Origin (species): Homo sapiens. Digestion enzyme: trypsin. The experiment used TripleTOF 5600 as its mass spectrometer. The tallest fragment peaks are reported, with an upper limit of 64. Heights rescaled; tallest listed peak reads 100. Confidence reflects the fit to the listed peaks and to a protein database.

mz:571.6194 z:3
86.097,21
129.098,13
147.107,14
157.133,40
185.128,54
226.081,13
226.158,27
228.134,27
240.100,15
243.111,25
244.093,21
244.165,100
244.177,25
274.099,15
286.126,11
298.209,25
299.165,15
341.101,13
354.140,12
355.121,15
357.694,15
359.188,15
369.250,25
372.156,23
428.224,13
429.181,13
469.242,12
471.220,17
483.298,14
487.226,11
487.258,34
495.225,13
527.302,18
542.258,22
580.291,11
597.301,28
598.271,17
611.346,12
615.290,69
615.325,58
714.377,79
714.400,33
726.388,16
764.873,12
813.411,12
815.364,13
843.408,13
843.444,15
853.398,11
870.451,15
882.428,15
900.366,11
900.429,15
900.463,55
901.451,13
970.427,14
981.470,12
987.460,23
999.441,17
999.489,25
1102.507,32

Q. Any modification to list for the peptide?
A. No modifications to list.

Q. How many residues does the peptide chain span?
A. Residues: 16.

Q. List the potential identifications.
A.
1) ALLANQDSGEVQQDPK (secure)

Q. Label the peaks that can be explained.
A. y2 (244.165), y6 (714.377), b2 (185.128), a2 (157.133), y4 (487.258), y10 (1102.507), y5-H2O (597.301), int(VQ) (228.134), b3 (298.209), b4 (369.250), b10 (999.489), y9 (987.460), imm(L/I) (86.097), int(QD) (244.093), int(VQQD) (471.220), b7 (726.388), y8 (900.429), y8-H2O (882.428), y6++ (357.694), y3 (359.188), b5 (483.298), y7 (843.408), y14++ (764.873), y4-H2O (469.242), b6 (611.346), b8 (813.411), b10-H2O (981.470), b9-NH3 (853.398)

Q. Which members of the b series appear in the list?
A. b2, b3, b4, b5, b6, b7, b8 and b10.

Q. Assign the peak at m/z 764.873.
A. You are looking at y14++ at m/z 764.873, which corresponds to the last 14 residues (LANQDSGEVQQDPK), charge 2+.